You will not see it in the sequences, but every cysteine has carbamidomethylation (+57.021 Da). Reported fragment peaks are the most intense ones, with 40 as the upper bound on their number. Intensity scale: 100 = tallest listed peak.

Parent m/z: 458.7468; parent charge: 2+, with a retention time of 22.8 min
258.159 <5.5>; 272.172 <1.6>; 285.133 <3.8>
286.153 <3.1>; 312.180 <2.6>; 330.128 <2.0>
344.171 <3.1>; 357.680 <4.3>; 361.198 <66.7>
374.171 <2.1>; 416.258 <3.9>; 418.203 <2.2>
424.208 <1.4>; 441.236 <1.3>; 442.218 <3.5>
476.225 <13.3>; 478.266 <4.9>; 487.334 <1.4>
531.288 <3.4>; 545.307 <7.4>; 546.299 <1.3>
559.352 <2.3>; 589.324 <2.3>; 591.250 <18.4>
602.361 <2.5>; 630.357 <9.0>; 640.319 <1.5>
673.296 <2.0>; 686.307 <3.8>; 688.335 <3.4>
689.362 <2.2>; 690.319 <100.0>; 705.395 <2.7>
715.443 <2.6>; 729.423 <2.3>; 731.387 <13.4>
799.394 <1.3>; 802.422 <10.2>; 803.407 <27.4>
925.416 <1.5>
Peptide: IIVDDWR (confidence 99%)
Elemental formula: C42H65N11O12
Calculated mass: 915.4814 Da
Explained intensity: 67%
Bonds covered: 5 of 6
Precursor neutral mass: 915.479 Da
Peak annotations:
mz,ion
330.128,internal-VDD
344.171,y2-NH3
361.198,y2
476.225,y3
591.250,y4
673.296,y5-NH3
690.319,y5
803.407,y6

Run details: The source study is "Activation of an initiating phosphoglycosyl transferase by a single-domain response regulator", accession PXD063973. Sample organism: Myxococcus xanthus DK 1622. Proteins were cut into peptides with trypsin. Fragmentation: HCD; instrument: Orbitrap Exploris 480.